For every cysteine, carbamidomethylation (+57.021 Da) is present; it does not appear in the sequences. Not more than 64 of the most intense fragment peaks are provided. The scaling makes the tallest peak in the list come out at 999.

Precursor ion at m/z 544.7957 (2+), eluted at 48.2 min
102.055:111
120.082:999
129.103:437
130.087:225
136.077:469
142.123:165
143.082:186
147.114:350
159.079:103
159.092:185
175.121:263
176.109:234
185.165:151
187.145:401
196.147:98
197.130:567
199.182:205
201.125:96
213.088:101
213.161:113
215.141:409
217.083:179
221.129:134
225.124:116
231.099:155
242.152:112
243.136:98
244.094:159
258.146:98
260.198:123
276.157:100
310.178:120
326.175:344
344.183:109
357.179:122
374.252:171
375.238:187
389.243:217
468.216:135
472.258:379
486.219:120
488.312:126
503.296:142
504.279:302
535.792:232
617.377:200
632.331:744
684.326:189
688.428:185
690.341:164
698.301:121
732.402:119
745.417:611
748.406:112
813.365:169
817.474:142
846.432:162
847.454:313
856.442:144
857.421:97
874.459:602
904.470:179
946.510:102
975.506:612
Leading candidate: ITEIGAN(+0.98)LEK (probable)
Modified residues: deamidation on N7
Formula: C47H81N11O18
Matched intensity: 45%
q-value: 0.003
Neutral mass: 1087.577 Da
Fragment assignments:
147.114 → y1
276.157 → y2
389.243 → y3
632.331 → y6
745.417 → y7
874.459 → y8
975.506 → y9
215.141 → b2
344.183 → b3
129.103 → y1-18
130.087 → y1-17
258.146 → y2-18
856.442 → y8-18
197.130 → b2-18
326.175 → b3-18
187.145 → a2
535.792 → prec-18^2
242.152 → int. IGA
244.094 → int. GAN(+0.98)
357.179 → int. IGAN(+0.98)
102.055 → imm. E

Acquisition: The protein sample was treated with trypsin for digestion. Instrument = Orbitrap Fusion Lumos; fragmentation = HCD.